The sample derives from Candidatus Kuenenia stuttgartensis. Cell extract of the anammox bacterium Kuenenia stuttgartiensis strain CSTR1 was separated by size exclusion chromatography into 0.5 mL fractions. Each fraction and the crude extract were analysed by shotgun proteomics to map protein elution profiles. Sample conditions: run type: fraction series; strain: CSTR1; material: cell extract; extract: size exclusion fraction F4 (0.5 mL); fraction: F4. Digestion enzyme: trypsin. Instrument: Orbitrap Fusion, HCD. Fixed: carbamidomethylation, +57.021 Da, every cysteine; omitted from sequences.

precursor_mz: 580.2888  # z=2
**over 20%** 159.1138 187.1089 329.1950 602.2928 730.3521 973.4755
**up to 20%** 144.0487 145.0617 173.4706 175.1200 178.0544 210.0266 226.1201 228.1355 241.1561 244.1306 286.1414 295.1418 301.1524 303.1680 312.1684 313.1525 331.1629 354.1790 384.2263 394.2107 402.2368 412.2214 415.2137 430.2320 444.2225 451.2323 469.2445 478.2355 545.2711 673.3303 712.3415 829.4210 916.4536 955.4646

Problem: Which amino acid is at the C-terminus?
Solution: Arginine, i.e. R.

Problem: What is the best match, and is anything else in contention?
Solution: SVGSVGAGTDPGR (confidence 99%)

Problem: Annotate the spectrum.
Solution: 145.0617 GS internal, 159.1138 a2, 175.1200 y1, 187.1089 b2, 226.1201 b3-H2O, 228.1355 VGA internal, 244.1306 b3, 301.1524 GSVG internal, 303.1680 a4, 312.1684 y3-NH3, 313.1525 b4-H2O, 329.1950 y3, 331.1629 b4, 402.2368 a5, 412.2214 b5-H2O, 415.2137 y9^2, 430.2320 b5, 444.2225 y4, 469.2445 b6-H2O, 478.2355 y11-H2O^2, 545.2711 y5, 602.2928 y6, 673.3303 y7, 712.3415 y8-H2O, 730.3521 y8, 829.4210 y9, 916.4536 y10, 955.4646 y11-H2O, 973.4755 y11

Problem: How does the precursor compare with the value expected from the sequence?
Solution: theoretical_mz=580.2887; error=+0.1 ppm.

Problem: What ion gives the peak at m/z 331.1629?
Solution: Ion b4 is the peak at m/z 331.1629: the first 4 residues (SVGS), charge 1+.

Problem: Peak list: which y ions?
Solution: y1, y3, y4, y5, y6, y7, y8, y9, y10 and y11.

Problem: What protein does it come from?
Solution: Large ribosomal subunit protein uL3 (rplC, A0A2C9CKH7, Kuenenia stuttgartiensis), residues 142 to 154.